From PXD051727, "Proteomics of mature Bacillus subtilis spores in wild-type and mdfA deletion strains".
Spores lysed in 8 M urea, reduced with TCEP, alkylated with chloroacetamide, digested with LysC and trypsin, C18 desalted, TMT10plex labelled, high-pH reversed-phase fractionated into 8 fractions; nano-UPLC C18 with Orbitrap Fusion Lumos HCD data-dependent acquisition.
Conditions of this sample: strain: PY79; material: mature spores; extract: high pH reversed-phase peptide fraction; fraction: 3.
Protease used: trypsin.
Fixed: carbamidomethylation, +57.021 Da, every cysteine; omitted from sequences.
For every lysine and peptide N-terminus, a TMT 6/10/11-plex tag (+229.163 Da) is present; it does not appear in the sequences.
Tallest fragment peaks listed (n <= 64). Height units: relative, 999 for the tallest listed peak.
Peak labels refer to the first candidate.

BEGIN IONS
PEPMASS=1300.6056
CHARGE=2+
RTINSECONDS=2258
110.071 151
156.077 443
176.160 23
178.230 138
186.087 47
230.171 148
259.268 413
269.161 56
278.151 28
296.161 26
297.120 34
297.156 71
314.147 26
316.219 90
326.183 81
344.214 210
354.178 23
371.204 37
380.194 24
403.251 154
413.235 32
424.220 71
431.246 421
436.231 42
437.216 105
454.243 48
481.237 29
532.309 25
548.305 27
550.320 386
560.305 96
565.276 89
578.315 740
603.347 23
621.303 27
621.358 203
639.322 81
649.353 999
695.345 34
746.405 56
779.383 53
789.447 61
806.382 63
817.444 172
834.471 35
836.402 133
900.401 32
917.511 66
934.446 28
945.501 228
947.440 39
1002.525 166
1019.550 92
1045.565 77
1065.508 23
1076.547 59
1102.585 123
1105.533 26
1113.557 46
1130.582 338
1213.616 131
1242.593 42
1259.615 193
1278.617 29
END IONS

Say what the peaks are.
- y1 +H, 156.08
- y2 +L, 269.16
- y3 +G, 326.18
- y4 +Q, 454.24
- y6 +GQ, 639.32
- y9 +GGM(+15.99), 900.40
- b1 +N, 344.21
- b2 +S, 431.25
- b3 +F, 578.32
- b4 +A, 649.35
- b5 +P, 746.41
- b6 +A, 817.44
- b7 +Q, 945.50
- b8 +G, 1002.53
- b9 +Q, 1130.58
- y4-H2O, 436.23
- y4-NH3, 437.22
- y5-NH3, 565.28
- y8-CH4SO, 779.38
- y9-CH4SO, 836.40
- y11-CH4SO, 1065.51
- b2-H2O, 413.24
- b3-H2O, 560.31
- b9-NH3, 1113.56
- b10-CH4SO, 1213.62
- b10-H2O, 1259.62
- a1, 316.22
- a2, 403.25
- a3, 550.32
- a4, 621.36
- a6, 789.45
- a7, 917.51
- a9, 1102.59
- internal-QG, 186.09
- internal-PPT-H2O, 278.15
- internal-PPT, 296.16
- internal-PAQ, 297.16
- internal-QGQ, 314.15
- internal-PAQG, 354.18
- internal-PPTQ, 424.22
- immonium H, 110.07
- tag ion, 230.17

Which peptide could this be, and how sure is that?
NSFAPAQGQM(+15.99)PPTQGGM(+15.99)GQQGLH
Match probability: 90%

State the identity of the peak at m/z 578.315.
That's b3 at m/z 578.315, in other words the first 3 residues (NSF), charge 1+.

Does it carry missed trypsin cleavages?
None present.

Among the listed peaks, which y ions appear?
y1, y2, y3, y4, y6 and y9.